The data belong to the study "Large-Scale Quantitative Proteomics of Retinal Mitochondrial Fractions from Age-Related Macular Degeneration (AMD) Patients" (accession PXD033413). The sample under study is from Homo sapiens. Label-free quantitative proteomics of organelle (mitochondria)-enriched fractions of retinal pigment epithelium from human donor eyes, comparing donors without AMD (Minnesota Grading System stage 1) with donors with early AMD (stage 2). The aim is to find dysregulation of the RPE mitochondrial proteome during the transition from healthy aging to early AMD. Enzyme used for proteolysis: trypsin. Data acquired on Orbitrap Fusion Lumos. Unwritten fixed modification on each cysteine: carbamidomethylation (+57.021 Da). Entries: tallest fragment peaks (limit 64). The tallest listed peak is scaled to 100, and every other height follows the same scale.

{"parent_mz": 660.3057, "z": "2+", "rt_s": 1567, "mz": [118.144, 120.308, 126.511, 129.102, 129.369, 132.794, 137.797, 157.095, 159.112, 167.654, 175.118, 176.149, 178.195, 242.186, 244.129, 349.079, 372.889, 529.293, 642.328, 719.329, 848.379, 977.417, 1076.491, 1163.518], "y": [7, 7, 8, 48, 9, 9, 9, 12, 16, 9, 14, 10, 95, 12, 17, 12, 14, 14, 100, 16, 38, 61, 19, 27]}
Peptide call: GVSVEEAQETDR, 99%
PTMs: none
Molecular formula: C52H86N16O24
Calculated mass: 1318.6001 Da
Precursor mass error: -2.5 ppm
Explained intensity: 43%
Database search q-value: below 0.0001
Precursor neutral mass: 1318.597 Da
Matched peaks: 175.12: y_1 +R | 719.33: y_6 | 848.38: y_7 +E | 977.42: y_8 +E | 1076.49: y_9 +V | 1163.52: y_10 +S | 157.10: b_2 +GV | 244.13: b_3 +S | 129.10: a_2